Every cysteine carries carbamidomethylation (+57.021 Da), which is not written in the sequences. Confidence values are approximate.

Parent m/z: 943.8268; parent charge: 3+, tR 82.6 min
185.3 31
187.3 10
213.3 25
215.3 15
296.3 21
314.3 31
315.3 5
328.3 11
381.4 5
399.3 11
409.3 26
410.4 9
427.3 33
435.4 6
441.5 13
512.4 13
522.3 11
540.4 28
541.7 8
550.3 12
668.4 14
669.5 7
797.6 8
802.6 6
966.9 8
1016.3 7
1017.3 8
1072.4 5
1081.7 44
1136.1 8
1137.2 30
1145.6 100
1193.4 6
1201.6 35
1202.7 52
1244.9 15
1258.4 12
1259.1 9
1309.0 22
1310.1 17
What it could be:
  LVTLLQEVDTIEQETIKPLDDCQK via the M+1 peak, 85%
  something else, 15%
Mods: only the fixed ones | Elemental formula: C122H206N30O44S | Theoretical neutral mass: 2827.4525 Da | Backbone bonds with an ion: 9 of 23 | Precursor neutral mass: 2828.459 Da (M+1 peak) | Order not fixed by the main ion series: L1-V2, E7-V8, D9-I11, E12-D20, C22-K24
Annotated peaks:
185.3 31 a2
187.3 10 unassigned
213.3 25 b2
215.3 15 unassigned
296.3 21 b3-H2O
314.3 31 b3
315.3 5 unassigned
328.3 11 unassigned
381.4 5 unassigned
399.3 11 a4 or b7^2
409.3 26 b4-H2O
410.4 9 b4-H2O 13C
427.3 33 b4
435.4 6 y3
441.5 13 unassigned
512.4 13 a5
522.3 11 b5-H2O
540.4 28 b5
541.7 8 unassigned
550.3 12 y4
668.4 14 b6
669.5 7 b6 13C
797.6 8 unassigned
802.6 6 y13^2
966.9 8 y16^2
1016.3 7 unassigned
1017.3 8 b18-H2O^2
1072.4 5 unassigned
1081.7 44 unassigned
1136.1 8 y19-H2O^2
1137.2 30 unassigned
1145.6 100 unassigned
1193.4 6 unassigned
1201.6 35 y20^2
1202.7 52 unassigned
1244.9 15 unassigned
1258.4 12 y21^2
1259.1 9 unassigned
1309.0 22 y22^2
1310.1 17 unassigned

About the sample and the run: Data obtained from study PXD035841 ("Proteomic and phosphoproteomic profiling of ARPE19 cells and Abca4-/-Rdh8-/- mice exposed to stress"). The study covers Homo sapiens and Mus musculus. Recorded for this sample: genotype: Abca4-/-Rdh8-/- double knockout; material: retina. Enzyme used for proteolysis: trypsin. Mass spectrometer: Orbitrap Fusion Lumos. Fragmentation method: HCD. Low-resolution MS/MS; allow 0.5 m/z on fragment masses.